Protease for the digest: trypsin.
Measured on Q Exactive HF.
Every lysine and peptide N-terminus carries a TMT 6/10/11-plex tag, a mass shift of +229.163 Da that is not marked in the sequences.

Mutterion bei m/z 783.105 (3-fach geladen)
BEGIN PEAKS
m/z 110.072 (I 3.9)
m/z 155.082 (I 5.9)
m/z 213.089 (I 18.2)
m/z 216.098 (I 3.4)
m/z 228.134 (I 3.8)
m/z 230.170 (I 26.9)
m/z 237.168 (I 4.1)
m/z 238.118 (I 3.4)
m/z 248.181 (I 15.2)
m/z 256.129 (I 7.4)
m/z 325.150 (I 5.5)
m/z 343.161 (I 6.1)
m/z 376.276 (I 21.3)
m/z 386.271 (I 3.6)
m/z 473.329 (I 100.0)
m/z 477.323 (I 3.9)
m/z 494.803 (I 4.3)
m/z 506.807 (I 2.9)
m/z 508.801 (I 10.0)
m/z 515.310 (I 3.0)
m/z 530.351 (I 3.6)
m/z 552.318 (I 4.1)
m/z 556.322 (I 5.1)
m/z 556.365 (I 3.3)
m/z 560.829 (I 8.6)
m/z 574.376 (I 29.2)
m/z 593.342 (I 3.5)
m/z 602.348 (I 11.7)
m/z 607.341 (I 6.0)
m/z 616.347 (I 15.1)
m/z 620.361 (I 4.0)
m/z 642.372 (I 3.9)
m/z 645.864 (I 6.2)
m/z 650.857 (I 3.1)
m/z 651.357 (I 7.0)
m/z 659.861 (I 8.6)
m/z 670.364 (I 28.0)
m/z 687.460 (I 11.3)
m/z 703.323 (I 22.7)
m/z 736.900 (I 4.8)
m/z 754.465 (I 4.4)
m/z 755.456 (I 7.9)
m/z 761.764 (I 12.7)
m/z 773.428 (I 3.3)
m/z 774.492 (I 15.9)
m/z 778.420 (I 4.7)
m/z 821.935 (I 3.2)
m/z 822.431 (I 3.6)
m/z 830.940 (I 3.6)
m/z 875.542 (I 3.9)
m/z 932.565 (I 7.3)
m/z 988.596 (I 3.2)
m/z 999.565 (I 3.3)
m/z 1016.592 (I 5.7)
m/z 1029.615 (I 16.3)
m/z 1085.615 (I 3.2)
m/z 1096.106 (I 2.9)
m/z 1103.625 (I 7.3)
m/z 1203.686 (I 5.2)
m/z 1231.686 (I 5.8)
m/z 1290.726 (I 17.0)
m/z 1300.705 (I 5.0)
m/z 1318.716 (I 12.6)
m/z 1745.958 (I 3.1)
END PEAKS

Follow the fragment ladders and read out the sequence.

The precursor sits at m/z 783.105 with charge 3+, so the neutral mass is 2346.293 Da.

Reading the y ions from the C-terminus, with water plus a proton (19.018) as the start:
y1 376.276: +357.258 = K(+229.16)
y2 473.329: +97.053 = P
y3 574.376: +101.047 = T
y4 687.460: +113.084 = L/I
y5 774.492: +87.032 = S
y6 875.542: +101.050 = T
y7 932.565: +57.023 = G
y8 1029.615: +97.050 = P
Subtract the last y ion from the whole peptide (MH+): 1317.69 = unidentified residues

In the b series, reading runs from the N-terminus and begins at a proton (1.007):
b1 386.271: +385.264 = R with the terminal +229.16
b? 1016.592: +630.321 = unidentified residues
b? 1103.625: +87.033 = S
b? 1231.686: +128.061 = Q
b? 1318.716: +87.030 = S

So far the sequence reads R[gap 630.321]SQSPGTSLTPK, with masses in place of the unread parts. I and L are not distinguished.

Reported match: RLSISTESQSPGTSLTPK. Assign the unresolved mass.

630.321 Da is LSISTE, whose residues add up to 630.322.
The whole peptide comes to 2346.316 Da, against 2346.293 measured.

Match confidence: near certain, 99%
Fragment assignments:
155.082,int PG
216.098,int SQ
230.170,cleaved tag
237.168,y2^2
238.118,int PGT-H2O
256.129,int PGT
343.161,int SPGT
376.276,y1
386.271,b1
473.329,y2
508.801,b7^2
515.310,y8^2
552.318,b8^2
556.365,y3-H2O
574.376,y3
607.341,b9-H2O^2
616.347,b9^2
650.857,b10-H2O^2
659.861,b10^2
687.460,y4
736.900,b12^2
774.492,y5
778.420,b13-H2O^2
821.935,b14-H2O^2
822.431,b14-NH3^2
830.940,b14^2
875.542,y6
932.565,y7
988.596,a7
999.565,b7-NH3
1016.592,b7
1029.615,y8
1085.615,b8-H2O
1103.625,b8
1203.686,a9
1231.686,b9
1290.726,a10
1300.705,b10-H2O
1318.716,b10